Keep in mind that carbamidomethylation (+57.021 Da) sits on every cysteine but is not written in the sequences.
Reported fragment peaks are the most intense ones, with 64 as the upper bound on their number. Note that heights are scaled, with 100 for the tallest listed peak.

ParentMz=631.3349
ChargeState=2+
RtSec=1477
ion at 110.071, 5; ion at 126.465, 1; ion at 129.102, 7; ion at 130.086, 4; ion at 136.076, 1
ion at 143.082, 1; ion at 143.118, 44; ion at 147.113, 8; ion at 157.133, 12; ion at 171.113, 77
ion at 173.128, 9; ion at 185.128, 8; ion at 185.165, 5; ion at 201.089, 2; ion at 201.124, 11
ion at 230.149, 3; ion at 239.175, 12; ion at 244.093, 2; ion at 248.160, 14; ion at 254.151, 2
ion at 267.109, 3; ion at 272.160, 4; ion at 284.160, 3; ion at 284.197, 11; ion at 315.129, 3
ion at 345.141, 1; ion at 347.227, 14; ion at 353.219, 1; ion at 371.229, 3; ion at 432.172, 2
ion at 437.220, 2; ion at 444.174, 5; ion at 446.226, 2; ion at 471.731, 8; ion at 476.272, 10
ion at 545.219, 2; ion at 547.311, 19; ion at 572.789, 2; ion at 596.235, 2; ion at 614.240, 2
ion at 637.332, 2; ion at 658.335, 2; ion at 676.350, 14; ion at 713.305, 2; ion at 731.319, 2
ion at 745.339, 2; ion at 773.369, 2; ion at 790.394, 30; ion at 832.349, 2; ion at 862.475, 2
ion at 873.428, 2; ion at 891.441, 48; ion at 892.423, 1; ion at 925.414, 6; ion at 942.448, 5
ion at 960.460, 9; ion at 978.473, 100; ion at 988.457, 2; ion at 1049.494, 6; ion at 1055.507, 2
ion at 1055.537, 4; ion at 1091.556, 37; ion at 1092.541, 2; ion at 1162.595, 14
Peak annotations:
147.11: y1
248.16: y2
347.23: y3
476.27: y4
547.31: y5
676.35: y6
790.39: y7
891.44: y8
446.23: y8++
978.47: y9
1091.56: y10
1162.60: y11
171.11: b2
284.20: b3
371.23: b4
129.10: y1-H2O
130.09: y1-NH3
230.15: y2-H2O
658.34: y6-H2O
773.37: y7-NH3
873.43: y8-H2O
437.22: y8-H2O++
960.46: y9-H2O
353.22: b4-H2O
143.12: a2
157.13: int(AL-CO)
173.13: int(LS-CO)
185.13: int(AL)
201.09: int(EA)
201.12: int(LS)
244.09: int(NE)
254.15: int(ALS-H2O)
272.16: int(ALS)
315.13: int(NEA)
345.14: int(TNE)
432.17: int(STNE)
444.17: int(NEAE)
Peptide: VALSTNEAEVTK [confident]
Mods: none
Chemical formula: C53H92N14O21
Theoretical neutral mass: 1260.6561 Da
Precursor error: -0.7 ppm
Explained intensity: 86%
Bond coverage: 11 of 11
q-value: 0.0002
Protein match: Glucose-6-phosphate isomerase (SMACR_00816, A0A8S9A3C7)
Residues: 256-267
Precursor neutral mass: 1260.655 Da
Specificity: one end was not made by the enzyme
Order taken from the database: none

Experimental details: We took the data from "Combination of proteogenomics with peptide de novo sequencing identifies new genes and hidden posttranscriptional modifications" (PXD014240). Sample: Sordaria macrospora. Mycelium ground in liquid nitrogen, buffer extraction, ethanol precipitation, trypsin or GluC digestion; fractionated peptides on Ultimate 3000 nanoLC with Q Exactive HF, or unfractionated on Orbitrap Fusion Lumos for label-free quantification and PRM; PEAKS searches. Sample details: strain: R19027 (wild type); genotype: wild type; genome: PRJNA391581; material: mycelium; time: 7 days; medium: BMM liquid medium; method: trypsin digestion, pH 8. enzyme=trypsin.